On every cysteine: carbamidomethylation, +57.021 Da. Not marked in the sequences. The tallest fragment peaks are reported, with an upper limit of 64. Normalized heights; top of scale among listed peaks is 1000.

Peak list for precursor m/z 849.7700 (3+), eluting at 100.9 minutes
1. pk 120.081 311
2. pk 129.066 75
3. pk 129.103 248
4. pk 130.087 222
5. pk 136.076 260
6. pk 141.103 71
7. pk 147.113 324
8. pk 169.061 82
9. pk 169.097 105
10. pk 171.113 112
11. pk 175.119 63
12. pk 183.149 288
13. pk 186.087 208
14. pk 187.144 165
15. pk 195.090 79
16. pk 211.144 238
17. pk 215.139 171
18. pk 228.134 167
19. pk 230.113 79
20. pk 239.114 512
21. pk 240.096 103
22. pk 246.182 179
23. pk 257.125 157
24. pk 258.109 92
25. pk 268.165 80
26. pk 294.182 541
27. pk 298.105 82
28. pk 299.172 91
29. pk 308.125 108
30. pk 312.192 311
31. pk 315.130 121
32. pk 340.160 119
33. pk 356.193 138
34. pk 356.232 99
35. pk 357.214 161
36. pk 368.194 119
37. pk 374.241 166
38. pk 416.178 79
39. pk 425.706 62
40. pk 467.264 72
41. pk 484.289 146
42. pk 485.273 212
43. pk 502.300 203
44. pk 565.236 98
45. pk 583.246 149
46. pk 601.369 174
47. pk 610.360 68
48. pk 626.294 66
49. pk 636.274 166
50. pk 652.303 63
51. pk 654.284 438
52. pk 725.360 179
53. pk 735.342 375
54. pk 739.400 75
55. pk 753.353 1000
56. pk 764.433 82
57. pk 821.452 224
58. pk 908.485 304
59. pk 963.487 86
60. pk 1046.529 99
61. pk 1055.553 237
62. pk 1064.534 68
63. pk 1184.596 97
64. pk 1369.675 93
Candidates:
1. THTQDAVPLTLGQEFSGYVQQVK via the M+1 peak, probability 90%
Chemical formula: C113H176N30O37
Calculated monoisotopic mass: 2545.2813 Da
Bond coverage: 19 of 22
Neutral mass: 2546.288 Da (M+1 peak)
Order not fixed by the main ion series: T1-H2, Q4-D5, G12-Q13
Explained peaks:
| m/z | ion |
|---|---|
| 120.081 | immonium F |
| 129.103 | y1-H2O |
| 130.087 | y1-NH3 |
| 136.076 | immonium Y |
| 147.113 | y1 |
| 171.113 | int AV |
| 183.149 | int PL-CO |
| 186.087 | int GQ |
| 187.144 | int LT-CO |
| 211.144 | int PL |
| 215.139 | int LT |
| 228.134 | int VQ |
| 230.113 | int TQ |
| 239.114 | b2 |
| 246.182 | y2 |
| 257.125 | int QQ |
| 258.109 | int QE |
| 268.165 | int AVP |
| 294.182 | int PLT-H2O |
| 299.172 | int LGQ |
| 308.125 | int SGY |
| 312.192 | int PLT |
| 315.130 | int QDA |
| 340.160 | b3 |
| 356.193 | int VQQ |
| 356.232 | y3-H2O |
| 357.214 | y3-NH3 |
| 374.241 | y3 |
| 416.178 | int TQDA |
| 425.706 | b8 2+ |
| 484.289 | y4-H2O |
| 485.273 | y4-NH3 |
| 502.300 | y4 |
| 565.236 | b5-H2O |
| 583.246 | b5 |
| 601.369 | y5 |
| 610.360 | int PLTLGQ |
| 626.294 | a6 |
| 636.274 | b6-H2O |
| 654.284 | b6 |
| 725.360 | a7 |
| 735.342 | b7-H2O |
| 753.353 | b7 |
| 764.433 | y6 |
| 821.452 | y7 |
| 908.485 | y8 |
| 963.487 | b9 |
| 1046.529 | b10-H2O |
| 1055.553 | y9 |
| 1064.534 | b10 |
| 1184.596 | y10 |
| 1369.675 | y12 |

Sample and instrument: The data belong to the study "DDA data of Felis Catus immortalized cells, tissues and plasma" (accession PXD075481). Species sampled: Felis catus. Recorded for this sample: material: brain tissue; health: healthy. Proteins were proteolysed with trypsin. Instrument: Q Exactive HF; fragmentation: HCD.